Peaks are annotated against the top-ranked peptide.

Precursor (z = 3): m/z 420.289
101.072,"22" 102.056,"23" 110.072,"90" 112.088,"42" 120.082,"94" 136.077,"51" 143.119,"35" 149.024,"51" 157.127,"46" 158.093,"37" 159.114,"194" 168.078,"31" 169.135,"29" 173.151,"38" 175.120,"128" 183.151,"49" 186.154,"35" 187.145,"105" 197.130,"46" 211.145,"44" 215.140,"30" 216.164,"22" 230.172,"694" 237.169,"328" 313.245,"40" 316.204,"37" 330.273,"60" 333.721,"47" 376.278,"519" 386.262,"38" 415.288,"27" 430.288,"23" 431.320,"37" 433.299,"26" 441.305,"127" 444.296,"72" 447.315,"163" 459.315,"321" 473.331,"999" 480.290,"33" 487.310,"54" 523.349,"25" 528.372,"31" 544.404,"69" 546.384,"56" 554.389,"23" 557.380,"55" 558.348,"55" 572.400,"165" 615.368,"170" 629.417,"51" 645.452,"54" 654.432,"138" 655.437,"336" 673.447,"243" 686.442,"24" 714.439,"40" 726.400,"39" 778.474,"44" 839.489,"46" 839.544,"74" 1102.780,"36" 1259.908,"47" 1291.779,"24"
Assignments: 376.278 -> y1 +K(tmt), 473.331 -> y2 +P, 237.169 -> y2^2, 459.315 -> b2 +K(tmt)T, 572.400 -> b3 +I, 673.447 -> b4 +T, 441.305 -> b2-H2O, 554.389 -> b3-H2O, 655.437 -> b4-H2O, 330.273 -> a1, 431.320 -> a2, 544.404 -> a3, 645.452 -> a4, 183.151 -> IP-CO internal, 187.145 -> TI-CO internal, 197.130 -> TI-H2O internal, 211.145 -> IP internal, 215.140 -> TI internal, 230.172 -> intact tag
Shortlist:
  K(tmt)TITIPK(tmt) - 0.80

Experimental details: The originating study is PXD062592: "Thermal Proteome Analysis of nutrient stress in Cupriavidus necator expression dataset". The sample derives from Cupriavidus necator H16. Experimental condition: strain: H16; material: cells. The protease used was trypsin. Analysis was carried out on Q Exactive. Fragment m/z values are singly charged equivalents where a charge could be assigned, and as recorded otherwise.